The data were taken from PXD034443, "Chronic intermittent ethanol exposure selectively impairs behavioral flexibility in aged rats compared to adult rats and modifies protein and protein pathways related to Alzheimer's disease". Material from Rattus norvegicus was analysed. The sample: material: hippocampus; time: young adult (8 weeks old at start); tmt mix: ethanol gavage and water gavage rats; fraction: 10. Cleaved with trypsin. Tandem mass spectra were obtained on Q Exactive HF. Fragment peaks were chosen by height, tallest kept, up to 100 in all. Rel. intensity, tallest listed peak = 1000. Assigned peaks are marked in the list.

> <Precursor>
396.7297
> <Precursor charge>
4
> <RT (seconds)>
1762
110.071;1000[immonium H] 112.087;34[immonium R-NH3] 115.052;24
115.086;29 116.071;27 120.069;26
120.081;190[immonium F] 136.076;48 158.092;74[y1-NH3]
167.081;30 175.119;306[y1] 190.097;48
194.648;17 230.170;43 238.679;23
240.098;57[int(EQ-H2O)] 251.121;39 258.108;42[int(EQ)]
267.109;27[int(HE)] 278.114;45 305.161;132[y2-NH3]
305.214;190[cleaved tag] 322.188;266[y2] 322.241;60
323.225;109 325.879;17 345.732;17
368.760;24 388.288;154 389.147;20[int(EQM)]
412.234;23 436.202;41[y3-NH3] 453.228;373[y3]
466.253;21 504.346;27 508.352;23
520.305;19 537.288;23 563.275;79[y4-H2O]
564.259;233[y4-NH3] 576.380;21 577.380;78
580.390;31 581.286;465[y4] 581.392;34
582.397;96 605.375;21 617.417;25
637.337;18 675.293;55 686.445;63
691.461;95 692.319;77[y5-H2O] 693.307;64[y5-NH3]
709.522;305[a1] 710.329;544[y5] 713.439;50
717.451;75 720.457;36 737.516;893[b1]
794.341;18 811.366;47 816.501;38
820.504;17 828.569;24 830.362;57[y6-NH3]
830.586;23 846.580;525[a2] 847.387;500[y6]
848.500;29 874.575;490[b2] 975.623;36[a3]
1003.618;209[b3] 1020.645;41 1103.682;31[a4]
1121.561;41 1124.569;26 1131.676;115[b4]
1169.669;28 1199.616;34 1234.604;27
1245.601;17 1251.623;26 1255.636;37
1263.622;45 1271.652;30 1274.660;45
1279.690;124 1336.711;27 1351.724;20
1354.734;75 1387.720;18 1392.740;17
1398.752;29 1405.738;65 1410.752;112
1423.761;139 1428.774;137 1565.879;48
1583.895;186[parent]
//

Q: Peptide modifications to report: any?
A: Yes, namely a TMTpro tag on the N-terminus and a TMTpro tag on K1.

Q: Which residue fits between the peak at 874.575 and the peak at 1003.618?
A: The observed gap, 129.043, agrees with the residue mass of glutamate (E), 129.043.

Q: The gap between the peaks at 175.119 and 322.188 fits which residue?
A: Taking the difference yields 147.069, in agreement with phenylalanine (F), residue mass 147.068.

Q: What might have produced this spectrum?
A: (tmtpro)-K(tmtpro)HEQMFR (0.99)

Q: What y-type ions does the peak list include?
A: y1, y2, y3, y4, y5 and y6.

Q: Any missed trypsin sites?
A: It contains 1, located after K1.

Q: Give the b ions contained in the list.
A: b1, b2, b3 and b4.

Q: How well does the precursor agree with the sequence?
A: -0.1 ppm, based on a calculated m/z of 396.7298.